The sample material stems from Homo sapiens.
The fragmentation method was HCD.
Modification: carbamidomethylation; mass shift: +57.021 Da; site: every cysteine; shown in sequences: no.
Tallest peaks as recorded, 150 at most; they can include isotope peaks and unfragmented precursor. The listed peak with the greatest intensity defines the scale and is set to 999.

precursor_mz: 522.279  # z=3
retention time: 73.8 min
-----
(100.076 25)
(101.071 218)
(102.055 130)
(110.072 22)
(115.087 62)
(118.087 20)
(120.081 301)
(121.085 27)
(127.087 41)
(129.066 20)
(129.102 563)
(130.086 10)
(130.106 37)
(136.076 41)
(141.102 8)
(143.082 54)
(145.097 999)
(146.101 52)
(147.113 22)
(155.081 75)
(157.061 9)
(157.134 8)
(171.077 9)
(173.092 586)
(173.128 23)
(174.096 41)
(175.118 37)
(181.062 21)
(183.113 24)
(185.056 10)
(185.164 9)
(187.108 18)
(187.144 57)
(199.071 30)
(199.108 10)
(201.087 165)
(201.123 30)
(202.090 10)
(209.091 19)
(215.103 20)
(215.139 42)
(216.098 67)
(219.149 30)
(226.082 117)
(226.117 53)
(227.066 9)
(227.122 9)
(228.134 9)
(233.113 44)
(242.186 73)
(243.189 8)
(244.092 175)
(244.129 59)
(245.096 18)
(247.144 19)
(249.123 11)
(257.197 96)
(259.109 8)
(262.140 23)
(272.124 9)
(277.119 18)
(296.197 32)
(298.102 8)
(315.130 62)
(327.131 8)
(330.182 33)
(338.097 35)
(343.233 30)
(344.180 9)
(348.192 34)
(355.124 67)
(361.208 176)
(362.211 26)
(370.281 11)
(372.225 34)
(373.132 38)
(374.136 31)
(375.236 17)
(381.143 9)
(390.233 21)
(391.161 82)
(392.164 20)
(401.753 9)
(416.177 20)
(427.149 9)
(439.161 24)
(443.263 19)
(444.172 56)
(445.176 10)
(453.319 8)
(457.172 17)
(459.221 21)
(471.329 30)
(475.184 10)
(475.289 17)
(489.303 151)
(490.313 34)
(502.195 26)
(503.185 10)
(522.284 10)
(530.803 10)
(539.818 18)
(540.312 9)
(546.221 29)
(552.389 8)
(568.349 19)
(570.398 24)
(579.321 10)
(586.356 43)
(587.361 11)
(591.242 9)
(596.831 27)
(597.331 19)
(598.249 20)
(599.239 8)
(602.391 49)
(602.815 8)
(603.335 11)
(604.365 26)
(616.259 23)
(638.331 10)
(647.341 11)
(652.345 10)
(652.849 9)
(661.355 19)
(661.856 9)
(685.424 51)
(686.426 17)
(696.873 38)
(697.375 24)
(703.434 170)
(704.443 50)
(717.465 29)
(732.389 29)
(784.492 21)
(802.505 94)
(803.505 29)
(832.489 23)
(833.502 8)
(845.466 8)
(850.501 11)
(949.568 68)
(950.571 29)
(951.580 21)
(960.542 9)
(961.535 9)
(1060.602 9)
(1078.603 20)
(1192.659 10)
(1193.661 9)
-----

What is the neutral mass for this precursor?
The expression (m/z − 1.00728) × 3 evaluates to 1563.815 Da.

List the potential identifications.
TAAENEFVTLKKDV
Confidence in the match: 0.99

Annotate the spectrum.
118.087 = y1; 233.113 = y2; 361.208 = y3; 489.303 = y4; 602.391 = y5; 703.434 = y6; 802.505 = y7; 401.753 = y7(2+); 949.568 = y8; 475.289 = y8(2+); 1078.603 = y9; 539.818 = y9(2+); 1192.659 = y10; 596.831 = y10(2+); 661.355 = y11(2+); 696.873 = y12(2+); 732.389 = y13(2+); 173.092 = b2; 244.129 = b3; 616.259 = b6; 602.815 = b11(2+); 100.076 = y1-H2O; 215.103 = y2-H2O; 344.180 = y3-NH3; 685.424 = y6-H2O; 784.492 = y7-H2O; 1060.602 = y9-H2O; 530.803 = y9-H2O(2+); 652.345 = y11-H2O(2+); 155.081 = b2-H2O; 226.117 = b3-H2O; 598.249 = b6-H2O; 599.239 = b6-NH3; 145.097 = a2; 115.087 = internal-AA-CO; 143.082 = internal-AA; 173.128 = internal-VT-CO; 183.113 = internal-VT-H2O; 187.144 = internal-TL-CO; 201.087 = internal-AE; 201.123 = internal-VT; 215.139 = internal-TL; 216.098 = internal-EN-CO; 219.149 = internal-FV-CO; 226.082 = internal-EN-H2O; 242.186 = internal-LK; 244.092 = internal-EN; 247.144 = internal-FV; 249.123 = internal-EF-CO; 257.197 = internal-KK; 259.109 = internal-EF-H2O; 272.124 = internal-AAE; 277.119 = internal-EF; 315.130 = internal-AEN; 330.182 = internal-FVT-H2O; 343.233 = internal-TLK; 348.192 = internal-FVT; 355.124 = internal-ENE-H2O; 370.281 = internal-LKK; 372.225 = internal-KKD; 373.132 = internal-ENE; 391.161 = internal-NEF; 444.172 = internal-AENE; 471.329 = internal-TLKK; 102.055 = imm(E); 120.081 = imm(F); 121.085 = imm(F) M+1; 146.101 = a2 M+1; 174.096 = b2 M+1; 202.090 = internal-AE M+1; 227.122 = b3-H2O M+1; 243.189 = internal-LK M+1; 245.096 = internal-EN M+1; 362.211 = y3 M+1; 392.164 = internal-NEF M+1; 445.176 = internal-AENE M+1; 597.331 = y10(2+) M+1; 652.849 = y11-H2O(2+) M+1; 661.856 = y11(2+) M+1; 686.426 = y6-H2O M+1; 697.375 = y12(2+) M+1; 704.443 = y6 M+1; 803.505 = y7 M+1; 950.571 = y8 M+1; 951.580 = y8 M+2; 1193.661 = y10 M+1

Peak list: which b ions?
b2, b3, b6 and b11.

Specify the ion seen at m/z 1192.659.
Assignment for m/z 1192.659: y10, i.e. the last 10 residues (NEFVTLKKDV), charge 1+.

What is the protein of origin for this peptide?
Keratin, type II cytoskeletal 6A (KRT6A, P02538), residues 261 to 274 (not unique: other genes encoding it, 3).